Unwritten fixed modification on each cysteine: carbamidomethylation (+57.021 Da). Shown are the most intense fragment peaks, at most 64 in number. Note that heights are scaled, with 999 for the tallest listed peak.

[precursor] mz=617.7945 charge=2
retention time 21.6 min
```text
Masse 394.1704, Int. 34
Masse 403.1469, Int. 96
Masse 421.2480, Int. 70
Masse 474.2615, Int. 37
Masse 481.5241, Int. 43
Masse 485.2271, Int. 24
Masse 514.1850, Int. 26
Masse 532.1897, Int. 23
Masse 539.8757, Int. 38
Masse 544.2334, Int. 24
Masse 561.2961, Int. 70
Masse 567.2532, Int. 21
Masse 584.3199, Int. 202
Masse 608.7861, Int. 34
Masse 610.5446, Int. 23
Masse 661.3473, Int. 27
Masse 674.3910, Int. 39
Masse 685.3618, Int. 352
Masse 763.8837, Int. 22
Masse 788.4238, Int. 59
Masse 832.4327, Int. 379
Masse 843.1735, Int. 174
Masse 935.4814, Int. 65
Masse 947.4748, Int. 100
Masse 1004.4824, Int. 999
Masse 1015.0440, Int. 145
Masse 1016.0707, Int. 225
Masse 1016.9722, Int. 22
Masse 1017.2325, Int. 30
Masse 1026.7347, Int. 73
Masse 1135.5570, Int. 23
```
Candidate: TEGDFTYFVR [almost certain]
Theoretical neutral mass: 1233.5666 Da
Mass error: +6.3 ppm
Explained intensity: 64%
Backbone bonds with an ion: 6 of 9
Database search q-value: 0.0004
Precursor neutral mass: 1233.574 Da
Peak assignments: 403.1469 is b4 | 421.2480 is y3 | 584.3199 is y4 | 608.7861 is precursor-H2O^2+ | 685.3618 is y5 | 832.4327 is y6 | 947.4748 is y7 | 1004.4824 is y8

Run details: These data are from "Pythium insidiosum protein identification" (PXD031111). The sample is from Pythium sp. PV So7. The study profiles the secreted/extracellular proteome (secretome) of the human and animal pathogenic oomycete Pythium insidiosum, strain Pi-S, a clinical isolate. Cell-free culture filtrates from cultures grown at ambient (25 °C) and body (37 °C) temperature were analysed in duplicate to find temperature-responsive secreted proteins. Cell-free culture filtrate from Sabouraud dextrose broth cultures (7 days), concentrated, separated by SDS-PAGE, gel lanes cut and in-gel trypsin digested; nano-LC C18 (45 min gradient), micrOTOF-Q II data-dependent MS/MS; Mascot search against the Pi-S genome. Recorded for this sample: strain: Pi-S; material: cell-free culture filtrate; medium: Sabouraud dextrose broth; time: 7 days; treatment: 37 °C (body temperature). The proteins had been digested by trypsin. The measurements were made on Bruker Daltonics micrOTOF series.